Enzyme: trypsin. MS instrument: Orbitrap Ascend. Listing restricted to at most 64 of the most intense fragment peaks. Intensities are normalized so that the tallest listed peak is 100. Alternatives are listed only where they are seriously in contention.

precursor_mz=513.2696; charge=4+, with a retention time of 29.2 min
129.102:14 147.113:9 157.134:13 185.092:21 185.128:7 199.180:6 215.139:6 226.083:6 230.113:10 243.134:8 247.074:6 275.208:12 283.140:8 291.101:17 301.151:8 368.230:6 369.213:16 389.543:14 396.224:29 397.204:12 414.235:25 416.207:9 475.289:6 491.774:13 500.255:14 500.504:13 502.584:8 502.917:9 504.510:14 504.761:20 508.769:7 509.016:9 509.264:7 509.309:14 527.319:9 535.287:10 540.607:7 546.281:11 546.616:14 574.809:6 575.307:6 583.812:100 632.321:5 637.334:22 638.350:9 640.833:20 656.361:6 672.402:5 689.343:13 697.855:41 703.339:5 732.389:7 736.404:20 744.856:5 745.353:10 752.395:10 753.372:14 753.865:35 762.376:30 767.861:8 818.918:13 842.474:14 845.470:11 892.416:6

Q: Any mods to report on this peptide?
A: No, none to report.

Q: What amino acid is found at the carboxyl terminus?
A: Lysine, K.

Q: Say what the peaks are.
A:
147.113,y1 +K
275.208,y2 +K
475.289,y4 +AE
732.389,y6 +EQ
845.470,y7 +L
491.774,y8 2+ +H
535.287,y9 2+ +S
583.812,y10 2+ +P
389.543,y10 3+
640.833,y11 2+ +N
697.855,y12 2+ +N
762.376,y13 2+ +E
818.918,y14 2+ +I
546.281,y14 3+
230.113,b2 +QT
301.151,b3 +A
414.235,b4 +I
527.319,b5 +I
656.361,b6 +E
129.102,y1-H2O
574.809,y10-H2O 2+
632.321,y11-NH3 2+
689.343,y12-NH3 2+
753.865,y13-NH3 2+
283.140,b3-H2O
396.224,b4-H2O
397.204,b4-NH3
509.309,b5-H2O
638.350,b6-H2O
752.395,b7-H2O
753.372,b7-NH3
508.769,precursor-H2O 4+
509.016,precursor-NH3 4+
157.134,int(AI-CO)
185.092,int(PS)
185.128,int(AI)
215.139,int(IE-CO)
243.134,int(IE)
509.264,precursor-NH3 4+ iso1
546.616,y14 3+ iso1
575.307,y10-H2O 2+ iso1

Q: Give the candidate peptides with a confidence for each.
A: QTAIIENNPSHLEQAEKK (99%)

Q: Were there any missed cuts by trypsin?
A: The peptide has 1, after K17.